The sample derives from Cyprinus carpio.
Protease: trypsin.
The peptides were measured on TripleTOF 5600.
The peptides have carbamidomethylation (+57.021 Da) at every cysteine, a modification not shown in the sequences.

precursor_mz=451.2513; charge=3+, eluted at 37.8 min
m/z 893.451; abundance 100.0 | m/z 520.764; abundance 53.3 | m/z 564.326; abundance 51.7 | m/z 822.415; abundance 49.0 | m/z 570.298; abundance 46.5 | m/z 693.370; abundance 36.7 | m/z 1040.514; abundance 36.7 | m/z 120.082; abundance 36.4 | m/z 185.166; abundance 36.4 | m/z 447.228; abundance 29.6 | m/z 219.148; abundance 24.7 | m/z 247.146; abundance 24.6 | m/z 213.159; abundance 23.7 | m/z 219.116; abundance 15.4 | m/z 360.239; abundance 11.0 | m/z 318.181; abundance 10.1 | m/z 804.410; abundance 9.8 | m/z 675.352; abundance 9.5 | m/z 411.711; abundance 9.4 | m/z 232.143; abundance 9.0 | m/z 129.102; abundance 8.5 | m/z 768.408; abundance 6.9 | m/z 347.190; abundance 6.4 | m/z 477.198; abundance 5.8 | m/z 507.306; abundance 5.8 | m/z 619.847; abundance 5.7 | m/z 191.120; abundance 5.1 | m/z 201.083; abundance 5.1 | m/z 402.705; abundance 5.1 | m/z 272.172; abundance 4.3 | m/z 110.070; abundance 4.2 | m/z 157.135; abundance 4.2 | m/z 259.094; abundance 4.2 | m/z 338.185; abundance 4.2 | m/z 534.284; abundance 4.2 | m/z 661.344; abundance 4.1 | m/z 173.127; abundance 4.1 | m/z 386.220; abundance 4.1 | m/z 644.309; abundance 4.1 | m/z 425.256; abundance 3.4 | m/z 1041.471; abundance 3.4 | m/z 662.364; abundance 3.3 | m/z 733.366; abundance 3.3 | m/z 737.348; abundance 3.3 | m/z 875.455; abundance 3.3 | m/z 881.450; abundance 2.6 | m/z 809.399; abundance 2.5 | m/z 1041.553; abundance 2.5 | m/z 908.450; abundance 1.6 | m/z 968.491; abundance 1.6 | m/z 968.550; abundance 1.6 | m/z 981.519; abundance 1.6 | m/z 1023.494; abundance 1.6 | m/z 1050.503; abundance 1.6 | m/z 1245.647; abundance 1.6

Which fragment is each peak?
y2 (232.14) | y3 (360.24) | y4 (507.31) | y5 (564.33) | y6 (693.37) | y6^2 (347.19) | y7 (822.42) | y7^2 (411.71) | y8 (893.45) | y8^2 (447.23) | y9 (1040.51) | y9^2 (520.76) | y10^2 (570.30) | b2 (213.16) | y6-H2O (675.35) | y6-H2O^2 (338.19) | y7-H2O (804.41) | y7-H2O^2 (402.71) | y9-NH3 (1023.49) | a2 (185.17) | int. FA-CO (191.12) | int. FA (219.12) | int. VF-CO (219.15) | int. VF (247.15) | int. EE (259.09) | int. VFA (318.18) | int. FAEE (477.20) | imm(F) (120.08)

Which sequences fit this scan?
* IVVFAEEGFKGR (99%)

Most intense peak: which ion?
That's y8 at m/z 893.451, in other words the last 8 residues (AEEGFKGR), charge 1+.

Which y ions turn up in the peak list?
y2, y3, y4, y5, y6, y7, y8, y9 and y10.

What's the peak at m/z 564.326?
m/z 564.326 corresponds to y5, i.e. the last 5 residues (GFKGR), charge 1+.